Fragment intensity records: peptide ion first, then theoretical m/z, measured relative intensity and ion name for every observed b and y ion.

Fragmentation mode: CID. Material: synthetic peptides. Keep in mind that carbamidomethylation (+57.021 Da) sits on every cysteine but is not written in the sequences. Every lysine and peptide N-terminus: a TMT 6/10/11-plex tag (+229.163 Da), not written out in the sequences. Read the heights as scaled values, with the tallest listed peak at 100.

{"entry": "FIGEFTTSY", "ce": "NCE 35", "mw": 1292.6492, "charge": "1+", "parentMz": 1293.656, "data": [[471.209,1,"y4"],[490.323,2,"b2"],[547.344,1,"b3"],[676.387,6,"b4"],[823.455,4,"b5"],[924.503,5,"b6"],[1025.551,5,"b7"],[1112.583,100,"b8"]]}

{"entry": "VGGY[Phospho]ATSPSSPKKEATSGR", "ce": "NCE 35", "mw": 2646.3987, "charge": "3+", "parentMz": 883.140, "data": [[319.172,1,"y3"],[329.239,9,"b1"],[386.260,3,"b2"],[420.220,3,"y4"],[443.282,3,"b3"],[489.283,2,"y7²⁺"],[491.257,10,"y5"],[620.300,4,"y6"],[667.911,2,"y8²⁺"],[686.311,4,"b4"],[716.438,26,"y9²⁺"],[757.348,4,"b5"],[759.954,23,"y10²⁺"],[803.470,7,"y11²⁺"],[835.931,48,"b12²⁺"],[851.996,100,"y12²⁺"],[858.396,8,"b6"],[895.512,11,"y13²⁺"],[945.428,8,"b7"],[946.036,1,"y14²⁺"],[977.558,3,"y7"],[981.555,3,"y15²⁺"],[1014.560,5,"b13²⁺"],[1042.481,4,"b8"],[1079.082,17,"b14²⁺"],[1103.069,6,"y16²⁺"],[1114.600,2,"b15²⁺"],[1129.513,1,"b9"],[1131.580,11,"y17²⁺"],[1160.091,35,"y18²⁺"],[1165.124,2,"b16²⁺"],[1237.151,14,"b18²⁺"],[1431.868,2,"y9"],[1518.900,2,"y10"]]}

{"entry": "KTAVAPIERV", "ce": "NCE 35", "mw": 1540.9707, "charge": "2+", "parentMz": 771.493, "data": [[274.187,19,"y2"],[403.230,3,"y3"],[465.313,42,"b5²⁺"],[513.839,26,"b6²⁺"],[516.314,1,"y4"],[570.381,31,"b7²⁺"],[587.428,54,"b1"],[613.367,44,"y5"],[634.903,32,"b8²⁺"],[684.404,46,"y6"],[688.476,17,"b2"],[712.953,72,"b9²⁺"],[759.513,23,"b3"],[783.472,12,"y7"],[854.509,23,"y8"],[858.581,70,"b4"],[929.618,100,"b5"],[955.557,63,"y9"],[1026.671,3,"b6"],[1139.755,13,"b7"],[1268.798,47,"b8"]]}

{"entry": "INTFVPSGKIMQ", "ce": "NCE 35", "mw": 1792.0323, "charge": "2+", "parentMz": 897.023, "data": [[343.254,7,"b1"],[457.297,6,"b2"],[558.345,12,"b3"],[701.927,24,"b9²⁺"],[705.413,42,"b4"],[748.459,3,"y4"],[758.469,37,"b10²⁺"],[804.482,73,"b5"],[805.480,23,"y5"],[823.989,45,"b11²⁺"],[988.567,8,"b7"],[989.565,100,"y7"],[1045.588,1,"b8"],[1088.634,19,"y8"],[1235.702,10,"y9"],[1336.750,5,"y10"],[1450.793,12,"y11"]]}

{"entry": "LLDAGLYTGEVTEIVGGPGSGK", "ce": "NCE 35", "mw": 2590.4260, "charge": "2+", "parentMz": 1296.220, "data": [[376.276,2,"y1"],[433.297,8,"y2"],[456.338,11,"b2"],[520.329,4,"y3"],[571.365,72,"b3"],[577.351,3,"y4"],[642.402,16,"b4"],[674.403,36,"y5"],[699.424,22,"b5"],[729.904,1,"y13²⁺"],[731.425,29,"y6"],[788.446,100,"y7"],[812.508,38,"b6"],[887.515,53,"y8"],[947.012,5,"y17²⁺"],[975.571,39,"b7"],[1000.599,32,"y9"],[1068.555,1,"y20²⁺"],[1076.619,19,"b8"],[1129.641,15,"y10"],[1133.640,9,"b9"],[1230.689,39,"y11"],[1262.683,29,"b10"],[1329.758,21,"y12"],[1361.751,34,"b11"],[1458.800,7,"y13"],[1462.799,13,"b12"],[1515.822,32,"y14"],[1591.842,37,"b13"],[1616.869,36,"y15"],[1704.926,44,"b14"],[1779.933,31,"y16"],[1803.994,61,"b15"],[1861.016,19,"b16"],[1893.017,6,"y17"],[1918.037,16,"b17"],[1950.038,15,"y18"]]}

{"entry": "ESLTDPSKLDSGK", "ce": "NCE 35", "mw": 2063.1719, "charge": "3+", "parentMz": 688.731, "data": [[359.213,1,"b1"],[520.329,9,"y3"],[559.329,1,"b3"],[635.356,2,"y4"],[645.395,100,"y8²⁺"],[658.877,2,"b8²⁺"],[660.377,1,"b4"],[715.419,1,"b9²⁺"],[748.440,1,"y5"],[772.932,9,"b10²⁺"],[775.404,42,"b5"],[853.490,2,"y12²⁺"]]}

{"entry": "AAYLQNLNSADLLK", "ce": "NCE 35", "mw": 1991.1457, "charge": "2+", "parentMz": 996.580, "data": [[301.207,12,"b1"],[372.244,33,"b2"],[376.276,45,"y1"],[489.360,21,"y2"],[535.308,59,"b3"],[602.444,100,"y3"],[648.392,50,"b4"],[717.471,25,"y4"],[729.430,1,"y11²⁺"],[776.450,49,"b5"],[788.508,19,"y5"],[810.962,1,"y12²⁺"],[846.480,4,"y13²⁺"],[875.540,33,"y6"],[890.493,45,"b6"],[989.583,7,"y7"],[1003.577,20,"b7"],[1102.667,25,"y8"],[1117.620,23,"b8"],[1204.652,11,"b9"],[1216.710,46,"y9"],[1275.689,8,"b10"],[1344.768,29,"y10"],[1390.716,73,"b11"],[1457.853,28,"y11"],[1503.800,18,"b12"],[1616.885,23,"b13"],[1620.916,11,"y12"],[1691.953,14,"y13"]]}

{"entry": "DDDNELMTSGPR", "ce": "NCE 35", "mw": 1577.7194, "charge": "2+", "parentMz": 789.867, "data": [[272.172,2,"y2"],[329.193,4,"y3"],[345.197,23,"b1"],[381.202,2,"y7²⁺"],[416.225,6,"y4"],[460.224,46,"b2"],[517.273,11,"y5"],[560.259,2,"y10²⁺"],[575.251,100,"b3"],[617.772,4,"y11²⁺"],[648.313,11,"y6"],[689.294,10,"b4"],[761.397,34,"y7"],[818.337,33,"b5"],[890.440,8,"y8"],[931.421,25,"b6"],[1004.483,91,"y9"],[1062.461,28,"b7"],[1119.510,47,"y10"],[1163.509,8,"b8"],[1234.537,23,"y11"],[1250.541,9,"b9"],[1307.562,11,"b10"],[1404.615,8,"b11"]]}

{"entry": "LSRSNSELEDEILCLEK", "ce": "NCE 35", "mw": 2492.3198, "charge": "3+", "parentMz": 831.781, "data": [[343.254,3,"b1"],[376.276,22,"y1"],[389.720,3,"y4²⁺"],[394.235,1,"b5²⁺"],[446.262,2,"y5²⁺"],[502.272,11,"b7²⁺"],[505.318,39,"y2"],[558.814,5,"b8²⁺"],[567.326,1,"y7²⁺"],[586.387,2,"b3"],[618.402,33,"y3"],[623.335,21,"b9²⁺"],[624.839,3,"y8²⁺"],[673.419,4,"b4"],[680.849,69,"b10²⁺"],[689.360,1,"y9²⁺"],[745.370,100,"b11²⁺"],[778.433,73,"y4"],[787.462,2,"b5"],[801.912,99,"b12²⁺"],[810.424,30,"y11²⁺"],[858.454,63,"b13²⁺"],[874.494,1,"b6"],[891.517,45,"y5"],[938.470,45,"b14²⁺"],[954.477,1,"y14²⁺"],[995.012,24,"b15²⁺"],[1003.537,4,"b7"],[1004.601,12,"y6"],[1032.528,1,"y15²⁺"],[1059.533,32,"b16²⁺"],[1076.044,5,"y16²⁺"],[1116.621,5,"b8"],[1133.644,26,"y7"],[1245.664,2,"b9"],[1248.671,6,"y8"],[1360.691,3,"b10"],[1377.713,2,"y9"],[1489.733,6,"b11"],[1490.797,6,"y10"],[1602.817,6,"b12"],[1715.901,3,"b13"]]}

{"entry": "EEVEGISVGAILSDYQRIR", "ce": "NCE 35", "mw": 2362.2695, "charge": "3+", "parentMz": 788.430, "data": [[286.685,2,"y4²⁺"],[288.203,3,"y2"],[359.213,16,"b1"],[368.217,100,"y5²⁺"],[425.730,3,"y6²⁺"],[444.304,12,"y3"],[469.246,3,"y7²⁺"],[488.255,33,"b2"],[525.788,3,"y8²⁺"],[572.363,9,"y4"],[582.330,5,"y9²⁺"],[587.324,22,"b3"],[617.849,5,"y10²⁺"],[646.359,14,"y11²⁺"],[695.894,7,"y12²⁺"],[716.366,41,"b4"],[735.426,33,"y5"],[739.410,10,"y13²⁺"],[773.388,69,"b5"],[795.952,2,"y14²⁺"],[824.462,55,"y15²⁺"],[850.453,7,"y6"],[886.472,48,"b6"],[888.984,21,"y16²⁺"],[937.485,17,"y7"],[938.518,55,"y17²⁺"],[973.504,26,"b7"],[1003.039,45,"y18²⁺"],[1038.544,55,"b17²⁺"],[1050.569,9,"y8"],[1072.572,7,"b8"],[1095.086,33,"b18²⁺"],[1129.594,9,"b9"],[1163.653,3,"y9"],[1200.631,26,"b10"],[1234.690,3,"y10"],[1291.712,3,"y11"],[1313.715,7,"b11"],[1426.799,2,"b12"],[1628.858,17,"b14"]]}

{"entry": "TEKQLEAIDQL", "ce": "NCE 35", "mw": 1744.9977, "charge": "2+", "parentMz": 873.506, "data": [[460.260,2,"b2"],[529.834,4,"b5²⁺"],[594.355,20,"b6²⁺"],[629.874,29,"b7²⁺"],[686.416,24,"b8²⁺"],[743.930,100,"b9²⁺"],[807.959,22,"b10²⁺"],[817.518,3,"b3"],[945.577,2,"b4"],[1058.661,3,"b5"],[1187.704,4,"b6"],[1258.741,3,"b7"],[1286.752,2,"y9"],[1371.825,3,"b8"],[1486.852,2,"b9"]]}

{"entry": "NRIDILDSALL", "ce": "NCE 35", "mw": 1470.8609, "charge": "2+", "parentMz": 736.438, "data": [[421.258,2,"b5²⁺"],[477.800,5,"b6²⁺"],[500.314,4,"b2"],[535.314,100,"b7²⁺"],[564.835,1,"y10²⁺"],[578.830,17,"b8²⁺"],[613.398,4,"b3"],[614.348,73,"b9²⁺"],[631.366,1,"y6"],[670.890,91,"b10²⁺"],[841.509,3,"b5"],[954.593,3,"b6"],[1069.620,3,"b7"],[1156.652,1,"b8"],[1227.689,8,"b9"]]}

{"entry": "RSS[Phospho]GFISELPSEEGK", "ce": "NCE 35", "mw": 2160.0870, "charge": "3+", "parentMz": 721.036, "data": [[376.276,8,"y1"],[386.271,2,"b1"],[422.699,8,"b5²⁺"],[433.297,15,"y2"],[438.237,14,"y6²⁺"],[473.303,14,"b2"],[479.241,23,"b6²⁺"],[494.779,6,"y7²⁺"],[522.758,2,"b7²⁺"],[559.301,2,"y8²⁺"],[562.340,14,"y3"],[587.279,24,"b8²⁺"],[602.817,2,"y9²⁺"],[640.302,3,"b3"],[643.821,51,"b9²⁺"],[659.359,5,"y10²⁺"],[691.382,14,"y4"],[692.347,17,"b10²⁺"],[697.323,6,"b4"],[735.863,3,"b11²⁺"],[761.404,2,"y12²⁺"],[778.414,12,"y5"],[800.385,9,"b12²⁺"],[844.392,4,"b5"],[864.906,14,"b13²⁺"],[875.467,100,"y6"],[888.419,2,"y14²⁺"],[893.417,4,"b14²⁺"],[957.476,6,"b6"],[988.551,9,"y7"],[1117.594,2,"y8"],[1173.550,2,"b8"],[1204.626,6,"y9"],[1286.634,11,"b9"]]}

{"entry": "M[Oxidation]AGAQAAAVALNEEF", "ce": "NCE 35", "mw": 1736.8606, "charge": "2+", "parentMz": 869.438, "data": [[377.206,1,"b1"],[424.171,4,"y3"],[448.243,1,"b2"],[538.214,9,"y4"],[576.301,3,"b4"],[651.298,11,"y5"],[704.360,8,"b5"],[722.336,100,"y6"],[775.397,8,"b6"],[821.404,15,"y7"],[846.434,18,"b7"],[892.441,8,"y8"],[917.471,25,"b8"],[963.478,4,"y9"],[1016.540,86,"b9"],[1034.515,4,"y10"],[1087.577,23,"b10"],[1162.574,2,"y11"],[1200.661,25,"b11"],[1290.632,1,"y13"],[1314.704,3,"b12"]]}